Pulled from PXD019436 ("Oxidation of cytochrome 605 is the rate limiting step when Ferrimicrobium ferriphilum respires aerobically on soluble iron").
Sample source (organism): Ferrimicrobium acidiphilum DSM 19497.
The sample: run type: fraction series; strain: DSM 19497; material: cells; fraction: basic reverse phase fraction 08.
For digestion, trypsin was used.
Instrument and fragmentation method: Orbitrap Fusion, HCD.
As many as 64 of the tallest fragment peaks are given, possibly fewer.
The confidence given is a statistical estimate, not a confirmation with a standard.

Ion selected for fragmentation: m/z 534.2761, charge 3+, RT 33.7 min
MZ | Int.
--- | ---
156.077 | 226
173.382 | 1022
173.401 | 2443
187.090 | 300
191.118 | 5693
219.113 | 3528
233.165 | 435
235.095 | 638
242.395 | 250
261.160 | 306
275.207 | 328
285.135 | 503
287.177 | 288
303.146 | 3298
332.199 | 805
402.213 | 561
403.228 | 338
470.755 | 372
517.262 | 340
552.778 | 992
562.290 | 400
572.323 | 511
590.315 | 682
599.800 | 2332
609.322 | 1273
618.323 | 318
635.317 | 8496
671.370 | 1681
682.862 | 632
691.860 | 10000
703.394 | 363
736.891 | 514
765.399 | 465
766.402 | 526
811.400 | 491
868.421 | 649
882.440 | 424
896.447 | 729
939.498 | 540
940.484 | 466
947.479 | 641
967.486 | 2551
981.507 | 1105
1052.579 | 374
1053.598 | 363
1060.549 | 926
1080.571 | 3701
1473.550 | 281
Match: AFLAEERPDAVVHF - 99%
Formula: C74H109N19O21
Calculated monoisotopic mass: 1599.8045 Da
Precursor mass error: +1.2 ppm
Share of listed intensity explained: 59%
Protein: NAD dependent epimerase/dehydratase family protein (FEAC_10160, A0A0D8FYD1)
Residues: 57-70
Species: Ferrimicrobium acidiphilum
Termini: one end was not made by the enzyme
Marked peaks:
191.118 → a2+
219.113 → b2+
233.165 → internal FL-CO
261.160 → internal FL
285.135 → y2-H2O+
303.146 → y2+
332.199 → b3+
402.213 → y3+
470.755 → y8++
572.323 → y5+
599.800 → y10++
635.317 → y11++
682.862 → y12-H2O++
691.860 → y12++
765.399 → y13++